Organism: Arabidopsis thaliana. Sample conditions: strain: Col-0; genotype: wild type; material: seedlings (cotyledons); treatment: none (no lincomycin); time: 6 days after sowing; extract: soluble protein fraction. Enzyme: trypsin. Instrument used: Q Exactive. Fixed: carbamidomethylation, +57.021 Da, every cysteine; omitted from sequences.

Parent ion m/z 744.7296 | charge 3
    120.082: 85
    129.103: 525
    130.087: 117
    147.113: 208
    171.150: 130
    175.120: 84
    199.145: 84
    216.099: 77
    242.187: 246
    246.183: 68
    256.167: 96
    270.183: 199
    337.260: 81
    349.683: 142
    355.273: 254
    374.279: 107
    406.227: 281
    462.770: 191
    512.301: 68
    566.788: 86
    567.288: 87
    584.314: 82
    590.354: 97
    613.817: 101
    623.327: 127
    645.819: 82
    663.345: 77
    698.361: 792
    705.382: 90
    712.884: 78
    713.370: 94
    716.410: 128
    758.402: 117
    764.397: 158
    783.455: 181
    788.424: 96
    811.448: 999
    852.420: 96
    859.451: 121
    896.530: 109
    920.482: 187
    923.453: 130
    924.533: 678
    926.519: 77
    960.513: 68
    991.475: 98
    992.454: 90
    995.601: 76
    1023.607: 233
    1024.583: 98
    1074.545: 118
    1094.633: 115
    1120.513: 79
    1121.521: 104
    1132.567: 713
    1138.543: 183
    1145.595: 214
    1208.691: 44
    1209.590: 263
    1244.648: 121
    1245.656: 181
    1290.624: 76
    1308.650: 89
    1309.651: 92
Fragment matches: 129.10: y1-H2O, 130.09: y1-NH3, 147.11: y1, 216.10: internal NT, 246.18: y2, 349.68: b6++, 374.28: y3, 406.23: b7++, 462.77: b8++, 512.30: b9++, 567.29: b5-NH3, 584.31: b5, 590.35: y5, 645.82: y12-H2O++, 698.36: b6, 705.38: y6, 764.40: b14++, 783.46: a7, 788.42: y7-CH4SO, 811.45: b7, 852.42: y7, 859.45: y8-CH4SO, 896.53: a8, 923.45: y8, 924.53: b8, 995.60: a9, 1023.61: b9, 1074.55: y10-CH4SO, 1094.63: b10, 1121.52: y10-NH3, 1138.54: y10, 1208.69: b11, 1209.59: y11, 1244.65: y12-CH4SO, 1245.66: y12-CH4SO M+1, 1290.62: y12-H2O, 1308.65: y12, 1309.65: y12 M+1
First choice: RIENANILVANTAM(ox)DTDKVK
Match confidence: almost certain, 99%
Formula: C93H162N28O33S
Bonds covered: 14 of 19
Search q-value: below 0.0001
Protein match: T-complex protein 1 subunit beta (CCT2, Q940P8)
Measured neutral mass: 2231.167 Da